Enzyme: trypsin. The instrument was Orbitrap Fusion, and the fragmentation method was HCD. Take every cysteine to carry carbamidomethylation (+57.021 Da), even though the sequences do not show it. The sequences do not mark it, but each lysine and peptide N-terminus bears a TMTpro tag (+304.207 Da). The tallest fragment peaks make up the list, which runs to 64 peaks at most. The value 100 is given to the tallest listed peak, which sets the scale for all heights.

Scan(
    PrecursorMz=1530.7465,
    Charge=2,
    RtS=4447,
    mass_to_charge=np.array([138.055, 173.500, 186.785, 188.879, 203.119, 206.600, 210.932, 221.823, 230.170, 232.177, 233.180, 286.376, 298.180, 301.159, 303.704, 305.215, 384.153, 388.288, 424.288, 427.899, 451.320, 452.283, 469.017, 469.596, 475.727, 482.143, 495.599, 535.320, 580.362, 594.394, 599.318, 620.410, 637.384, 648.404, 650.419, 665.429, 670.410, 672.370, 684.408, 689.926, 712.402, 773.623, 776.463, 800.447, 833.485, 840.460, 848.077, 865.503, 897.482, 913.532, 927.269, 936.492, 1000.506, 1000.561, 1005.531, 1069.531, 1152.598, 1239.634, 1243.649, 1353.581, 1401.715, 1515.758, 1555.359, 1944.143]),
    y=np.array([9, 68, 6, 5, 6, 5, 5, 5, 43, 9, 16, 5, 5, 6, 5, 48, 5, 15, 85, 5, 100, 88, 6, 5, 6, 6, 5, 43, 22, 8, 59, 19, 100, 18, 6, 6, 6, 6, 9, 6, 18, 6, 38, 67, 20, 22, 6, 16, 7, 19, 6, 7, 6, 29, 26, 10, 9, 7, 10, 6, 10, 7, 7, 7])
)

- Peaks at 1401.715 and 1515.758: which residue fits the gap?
  The peaks are 114.043 apart, matching asparagine (N) with residue mass 114.043.

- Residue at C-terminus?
  It is lysine (K).

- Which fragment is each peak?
  y1 = 451.320, y2 = 580.362, y3 = 637.384, y4 = 800.447, y5 = 913.532, y6 = 1000.561, y9 = 1243.649, y11 = 1401.715, y12 = 1515.758, b1 = 452.283, b2 = 599.318, b3 = 712.402, b4 = 840.460, b5 = 897.482, b7 = 1069.531, b2-CH4SO = 535.320, b3-CH4SO = 648.404, b4-CH4SO = 776.463, b5-CH4SO = 833.485, b6-H2O = 936.492, b7-CH4SO = 1005.531, b8-CH4SO = 1152.598, b9-CH4SO = 1239.634, a1 = 424.288, a3 = 684.408, whole tag = 305.215

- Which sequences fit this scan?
  FM(+15.99)IQGGDFSNQNGTGGESIYGEK (99%)

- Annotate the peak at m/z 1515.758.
  The peak at m/z 1515.758 belongs to y12, i.e. the last 12 residues (NGTGGESIYGEK), charge 1+.

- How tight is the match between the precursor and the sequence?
  The theoretical m/z is 1530.7469, which gives an error of -0.2 ppm.

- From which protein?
  Peptidyl-prolyl cis-trans isomerase D (Ppid, Q6DGG0), residues 80 to 102 (other genes whose proteins hold it: 3).